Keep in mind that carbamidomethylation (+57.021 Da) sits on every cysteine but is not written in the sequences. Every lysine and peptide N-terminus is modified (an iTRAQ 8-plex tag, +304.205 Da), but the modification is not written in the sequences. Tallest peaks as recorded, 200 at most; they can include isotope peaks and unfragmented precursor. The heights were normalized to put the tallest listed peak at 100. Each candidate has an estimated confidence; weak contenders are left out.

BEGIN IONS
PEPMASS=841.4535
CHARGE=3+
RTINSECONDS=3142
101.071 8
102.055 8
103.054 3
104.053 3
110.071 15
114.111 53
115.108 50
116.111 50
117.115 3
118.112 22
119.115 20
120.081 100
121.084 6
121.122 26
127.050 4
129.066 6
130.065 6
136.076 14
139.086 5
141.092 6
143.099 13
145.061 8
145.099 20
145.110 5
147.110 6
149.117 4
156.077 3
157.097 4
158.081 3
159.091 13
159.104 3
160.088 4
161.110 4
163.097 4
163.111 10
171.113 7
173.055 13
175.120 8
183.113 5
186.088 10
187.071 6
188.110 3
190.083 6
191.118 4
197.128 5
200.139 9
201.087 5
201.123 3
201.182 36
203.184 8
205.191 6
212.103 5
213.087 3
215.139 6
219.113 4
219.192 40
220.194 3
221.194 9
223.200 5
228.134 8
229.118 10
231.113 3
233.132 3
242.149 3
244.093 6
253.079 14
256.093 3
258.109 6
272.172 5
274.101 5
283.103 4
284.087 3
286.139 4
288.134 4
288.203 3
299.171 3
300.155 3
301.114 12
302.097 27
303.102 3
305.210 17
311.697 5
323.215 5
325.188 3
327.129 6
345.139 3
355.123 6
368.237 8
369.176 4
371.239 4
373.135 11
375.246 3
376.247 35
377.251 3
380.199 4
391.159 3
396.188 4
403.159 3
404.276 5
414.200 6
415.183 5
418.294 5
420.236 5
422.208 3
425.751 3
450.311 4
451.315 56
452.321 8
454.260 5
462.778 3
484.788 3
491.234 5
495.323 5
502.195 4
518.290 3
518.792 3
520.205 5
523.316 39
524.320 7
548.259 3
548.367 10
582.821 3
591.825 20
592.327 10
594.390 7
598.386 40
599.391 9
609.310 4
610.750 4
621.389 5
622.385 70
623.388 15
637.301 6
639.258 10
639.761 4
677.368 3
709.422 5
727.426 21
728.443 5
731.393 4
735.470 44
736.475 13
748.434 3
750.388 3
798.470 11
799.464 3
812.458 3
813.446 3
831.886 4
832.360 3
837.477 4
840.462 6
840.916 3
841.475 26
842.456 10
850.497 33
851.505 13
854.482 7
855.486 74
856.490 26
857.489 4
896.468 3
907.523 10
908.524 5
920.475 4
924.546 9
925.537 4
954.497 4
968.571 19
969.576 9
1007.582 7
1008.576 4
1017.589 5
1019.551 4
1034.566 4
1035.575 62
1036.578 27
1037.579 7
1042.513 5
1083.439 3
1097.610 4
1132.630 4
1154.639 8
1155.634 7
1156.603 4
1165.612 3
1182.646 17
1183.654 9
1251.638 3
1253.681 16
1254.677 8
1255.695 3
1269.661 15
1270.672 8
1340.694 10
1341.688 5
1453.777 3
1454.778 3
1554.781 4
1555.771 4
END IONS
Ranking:
  AFVIDGQFAN(+0.98)GEIGAEFK - 98%
Mods: deamidation on N10
Precursor error: +2.9 ppm
Bonds covered: 17 of 17
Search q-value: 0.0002
Source protein: Beta-1,3-glucan-binding protein (C7M84_011251, A0A423T231)
Residues: 97-114
Protein's organism: Penaeus vannamei
Order not fixed by the main ion series: none
Annotation: 101.071 imm Q; 102.055 imm E; 114.111 reporter; 115.108 reporter; 116.111 reporter; 117.115 reporter; 118.112 reporter; 119.115 reporter; 121.122 reporter; 129.066 internal-GA; 145.061 internal-DG-CO; 171.113 internal-IG; 173.055 internal-DG; 186.088 internal-GQ; 187.071 internal-AN(+0.98); 191.118 internal-FA-CO; 201.087 internal-AE; 201.123 internal-ID-CO; 219.113 internal-FA; 229.118 internal-ID; 242.149 internal-IGA; 244.093 internal-AN(+0.98)G; 258.109 internal-GAE; 284.087 internal-N(+0.98)GE-H2O; 286.139 internal-IDG; 300.155 internal-GEI; 301.114 internal-DGQ; 302.097 internal-N(+0.98)GE; 303.102 internal-N(+0.98)GE+i; 305.210 intact tag; 373.135 internal-AN(+0.98)GE; 376.247 b1; 377.251 b1+i; 391.159 internal-FAN(+0.98)G; 414.200 internal-IDGQ; 415.183 internal-N(+0.98)GEI; 451.315 y1; 452.321 y1+i; 484.788 y6(2+); 495.323 a2; 523.316 b2; 524.320 b2+i; 594.390 a3; 598.386 y2; 599.391 y2+i; 622.385 b3; 623.388 b3+i; 709.422 y3-H2O; 727.426 y3; 735.470 b4; 736.475 b4+i; 798.470 y4; 837.477 y5-H2O; 850.497 b5; 851.505 b5+i; 855.486 y5; 856.490 y5+i; 857.489 y5+2i; 907.523 b6; 908.524 b6+i; 968.571 y6; 969.576 y6+i; 1007.582 a7; 1035.575 b7; 1036.578 b7+i; 1037.579 b7+2i; 1097.610 y7; 1154.639 y8; 1155.634 y8+i; 1165.612 b8-NH3; 1182.646 b8; 1183.654 b8+i; 1251.638 y9-H2O; 1253.681 b9; 1254.677 b9+i; 1269.661 y9; 1270.672 y9+i; 1340.694 y10; 1341.688 y10+i; 1554.781 b12; 1555.771 b12+i

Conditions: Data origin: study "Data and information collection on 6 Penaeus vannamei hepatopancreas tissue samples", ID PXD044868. Taxon: Penaeus vannamei. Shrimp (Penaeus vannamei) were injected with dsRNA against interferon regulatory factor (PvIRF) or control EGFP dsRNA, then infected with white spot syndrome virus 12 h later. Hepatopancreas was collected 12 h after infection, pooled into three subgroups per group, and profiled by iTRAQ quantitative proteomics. Sample conditions: material: hepatopancreas; treatment: white spot syndrome virus infection; time: 12 h post infection. The proteins were cleaved with trypsin. The mass spectrometer was Q Exactive HF.